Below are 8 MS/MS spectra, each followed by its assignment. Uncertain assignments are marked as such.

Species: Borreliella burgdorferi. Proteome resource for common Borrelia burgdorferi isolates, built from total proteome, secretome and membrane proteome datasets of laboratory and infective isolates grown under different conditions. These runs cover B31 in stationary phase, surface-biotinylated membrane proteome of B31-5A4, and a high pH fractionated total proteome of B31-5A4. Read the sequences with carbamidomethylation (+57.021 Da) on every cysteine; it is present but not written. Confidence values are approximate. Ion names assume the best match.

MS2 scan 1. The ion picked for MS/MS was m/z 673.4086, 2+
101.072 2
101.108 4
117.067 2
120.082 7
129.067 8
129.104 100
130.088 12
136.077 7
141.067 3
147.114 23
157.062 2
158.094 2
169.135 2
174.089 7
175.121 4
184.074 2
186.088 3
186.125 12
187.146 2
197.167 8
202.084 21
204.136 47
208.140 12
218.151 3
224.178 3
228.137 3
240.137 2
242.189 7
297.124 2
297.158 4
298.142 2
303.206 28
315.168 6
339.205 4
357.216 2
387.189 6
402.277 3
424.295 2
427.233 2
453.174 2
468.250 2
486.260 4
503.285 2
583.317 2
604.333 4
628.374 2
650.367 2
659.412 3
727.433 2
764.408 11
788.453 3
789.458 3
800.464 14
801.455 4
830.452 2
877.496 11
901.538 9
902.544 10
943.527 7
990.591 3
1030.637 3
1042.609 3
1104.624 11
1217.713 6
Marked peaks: no assignments
Candidate: unknown

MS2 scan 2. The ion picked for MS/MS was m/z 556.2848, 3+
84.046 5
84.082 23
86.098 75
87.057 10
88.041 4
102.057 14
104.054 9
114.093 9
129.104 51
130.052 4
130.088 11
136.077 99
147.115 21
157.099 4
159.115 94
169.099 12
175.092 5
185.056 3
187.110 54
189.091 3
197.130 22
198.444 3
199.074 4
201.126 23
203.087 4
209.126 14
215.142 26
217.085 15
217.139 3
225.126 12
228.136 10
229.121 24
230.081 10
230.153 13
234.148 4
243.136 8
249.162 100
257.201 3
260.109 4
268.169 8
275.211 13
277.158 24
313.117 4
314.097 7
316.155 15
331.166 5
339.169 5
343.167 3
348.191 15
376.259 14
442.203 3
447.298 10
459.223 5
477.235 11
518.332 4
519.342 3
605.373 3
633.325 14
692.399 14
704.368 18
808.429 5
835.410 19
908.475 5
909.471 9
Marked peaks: no assignments
Candidate: no reliable match

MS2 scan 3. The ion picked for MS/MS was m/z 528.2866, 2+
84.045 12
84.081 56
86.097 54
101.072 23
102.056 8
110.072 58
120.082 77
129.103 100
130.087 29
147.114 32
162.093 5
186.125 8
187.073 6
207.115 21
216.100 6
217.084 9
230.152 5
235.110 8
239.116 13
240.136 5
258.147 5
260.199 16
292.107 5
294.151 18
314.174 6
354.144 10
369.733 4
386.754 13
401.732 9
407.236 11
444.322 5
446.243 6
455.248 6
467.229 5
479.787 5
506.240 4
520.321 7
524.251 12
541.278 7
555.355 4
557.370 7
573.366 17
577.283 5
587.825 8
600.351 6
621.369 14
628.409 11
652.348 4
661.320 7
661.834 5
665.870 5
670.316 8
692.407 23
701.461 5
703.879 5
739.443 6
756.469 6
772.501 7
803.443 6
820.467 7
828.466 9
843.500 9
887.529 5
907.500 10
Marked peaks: immonium Q-NH3 at 84.045 | immonium K-NH3 at 84.081 | immonium L/I at 86.097 | immonium Q at 101.072 | immonium F at 120.082 | y1-H2O at 129.103 | y1-NH3 at 130.087 | y1 at 147.114 | a2 at 207.115 | y2-CH4SO at 230.152 | b2 at 235.110 | y2 at 294.151 | y7-H2O++ at 401.732 | y3 at 407.236 | y4 at 520.321 | y5-CH4SO at 557.370 | y5 at 621.369 | y6-CH4SO at 628.409 | y6 at 692.407 | y7-CH4SO at 756.469 | y7-NH3 at 803.443 | y7 at 820.467 | y8-CH4SO at 843.500 | y8 at 907.500
Candidate: FSQATLIM[Oxidation]K isolated at M+1 (secure, 99%)
PTMs: oxidation on M8 | Chemical formula: C47H79N11O14S

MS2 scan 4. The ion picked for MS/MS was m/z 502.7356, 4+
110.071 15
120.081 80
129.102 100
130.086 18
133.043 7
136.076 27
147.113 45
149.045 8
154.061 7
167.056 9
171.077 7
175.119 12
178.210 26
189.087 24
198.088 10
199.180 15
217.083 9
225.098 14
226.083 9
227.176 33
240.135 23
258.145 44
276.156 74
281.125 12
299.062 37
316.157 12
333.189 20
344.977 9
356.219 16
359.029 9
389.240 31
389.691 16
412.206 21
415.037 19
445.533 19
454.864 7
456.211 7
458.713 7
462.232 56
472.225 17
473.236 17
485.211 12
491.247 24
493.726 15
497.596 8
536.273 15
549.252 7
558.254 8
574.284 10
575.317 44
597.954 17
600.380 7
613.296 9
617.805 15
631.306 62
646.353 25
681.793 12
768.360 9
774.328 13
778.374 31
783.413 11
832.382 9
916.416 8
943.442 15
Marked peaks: immonium H at 110.071 | immonium C(cam) at 133.043 | immonium Y at 136.076 | y1 at 175.119 | a2 at 189.087 | b2 at 217.083 | y3 at 333.189 | y10+++ at 412.206 | b11+++ at 454.864 | b4-H2O at 456.211 | y4 at 462.232 | y8++ at 472.225 | y9++ at 536.273 | y5 at 575.317 | y15+++ at 597.954 | y10++ at 617.805 | y6 at 646.353 | b11++ at 681.793 | b7 at 774.328 | y7 at 783.413 | y14++ at 832.382 | y8 at 943.442
Candidate: SEKEANDYKCHALEASR (secure, 99%)
PTMs: only the fixed ones | Chemical formula: C82H130N26O31S

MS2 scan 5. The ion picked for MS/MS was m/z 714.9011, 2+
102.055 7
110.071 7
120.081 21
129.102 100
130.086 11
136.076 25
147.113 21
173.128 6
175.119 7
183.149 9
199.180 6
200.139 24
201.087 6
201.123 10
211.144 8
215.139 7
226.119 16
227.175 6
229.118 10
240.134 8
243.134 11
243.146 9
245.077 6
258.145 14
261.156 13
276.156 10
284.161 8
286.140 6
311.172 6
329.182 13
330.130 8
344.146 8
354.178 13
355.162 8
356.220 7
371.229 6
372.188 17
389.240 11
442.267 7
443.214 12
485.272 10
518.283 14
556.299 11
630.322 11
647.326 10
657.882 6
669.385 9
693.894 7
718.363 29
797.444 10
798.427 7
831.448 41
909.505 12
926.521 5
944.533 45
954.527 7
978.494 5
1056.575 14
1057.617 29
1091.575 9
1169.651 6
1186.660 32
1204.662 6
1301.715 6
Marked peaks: immonium E at 102.055 | y1-H2O at 129.102 | y1-NH3 at 130.086 | y1 at 147.113 | y2-H2O at 258.145 | y2 at 276.156 | AEE internal at 330.130 | EII internal at 356.220 | y3-H2O at 371.229 | y3 at 389.240 | LAEE internal at 443.214 | y4 at 518.283 | y5 at 647.326 | y11++ at 657.882 | y6 at 718.363 | y7 at 831.448 | y8-H2O at 926.521 | y8 at 944.533 | y9 at 1057.617 | y10 at 1186.660
Candidate: [Acetyl]-AKEIILAEELEK isolated at M+1 (probable, 90%)
PTMs: acetylation on the N-terminus | Chemical formula: C64H110N14O22

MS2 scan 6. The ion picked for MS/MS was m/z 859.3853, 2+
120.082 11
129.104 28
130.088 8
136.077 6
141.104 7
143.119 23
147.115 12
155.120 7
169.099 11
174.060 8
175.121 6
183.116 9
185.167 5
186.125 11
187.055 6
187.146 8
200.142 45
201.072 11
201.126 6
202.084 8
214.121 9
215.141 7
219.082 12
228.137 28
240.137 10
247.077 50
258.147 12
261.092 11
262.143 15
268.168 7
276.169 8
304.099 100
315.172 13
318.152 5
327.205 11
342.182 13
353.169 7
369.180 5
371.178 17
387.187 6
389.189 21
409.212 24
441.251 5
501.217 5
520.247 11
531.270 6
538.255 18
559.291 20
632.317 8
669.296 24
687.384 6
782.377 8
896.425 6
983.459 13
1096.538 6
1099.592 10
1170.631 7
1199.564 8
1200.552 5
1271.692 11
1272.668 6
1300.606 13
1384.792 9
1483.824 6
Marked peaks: no assignments
Candidate: unassigned

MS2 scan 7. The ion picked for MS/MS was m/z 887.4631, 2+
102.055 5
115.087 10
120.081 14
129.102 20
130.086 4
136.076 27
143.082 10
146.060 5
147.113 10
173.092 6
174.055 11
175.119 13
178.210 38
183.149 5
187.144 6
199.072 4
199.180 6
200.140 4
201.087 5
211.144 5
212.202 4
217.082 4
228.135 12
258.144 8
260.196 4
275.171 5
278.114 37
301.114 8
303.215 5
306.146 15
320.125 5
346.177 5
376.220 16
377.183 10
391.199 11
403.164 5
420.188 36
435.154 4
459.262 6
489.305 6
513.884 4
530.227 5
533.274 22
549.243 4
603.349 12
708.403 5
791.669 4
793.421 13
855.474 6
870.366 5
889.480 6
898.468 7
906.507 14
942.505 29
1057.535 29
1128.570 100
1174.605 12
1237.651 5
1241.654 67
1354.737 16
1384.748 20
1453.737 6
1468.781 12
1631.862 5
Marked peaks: immonium E at 102.055 | immonium F at 120.081 | immonium Y at 136.076 | y1 at 175.119 | y2 at 303.215 | y5 at 708.403 | y6 at 855.474 | y7 at 942.505 | y8 at 1057.535 | y9 at 1128.570 | y10 at 1241.654 | y11 at 1354.737
Candidate: [Acetyl]-VYN[Deamidated]LIADSFYELKR (probable, 85%); else something unlisted (outside chance, 15%)
PTMs: acetylation on the N-terminus and deamidation on N3 | Chemical formula: C83H124N18O25

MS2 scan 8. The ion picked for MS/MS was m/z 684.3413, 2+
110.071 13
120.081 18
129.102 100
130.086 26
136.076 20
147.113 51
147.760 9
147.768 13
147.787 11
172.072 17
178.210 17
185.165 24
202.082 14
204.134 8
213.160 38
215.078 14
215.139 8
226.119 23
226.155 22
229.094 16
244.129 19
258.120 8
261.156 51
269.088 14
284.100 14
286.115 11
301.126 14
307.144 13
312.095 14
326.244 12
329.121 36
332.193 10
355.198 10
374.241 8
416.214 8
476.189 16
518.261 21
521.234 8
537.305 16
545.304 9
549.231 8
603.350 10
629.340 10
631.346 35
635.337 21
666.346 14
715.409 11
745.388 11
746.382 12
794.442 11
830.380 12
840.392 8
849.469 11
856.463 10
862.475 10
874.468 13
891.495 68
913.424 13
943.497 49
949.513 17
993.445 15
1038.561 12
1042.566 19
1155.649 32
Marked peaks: no assignments
Candidate: unassigned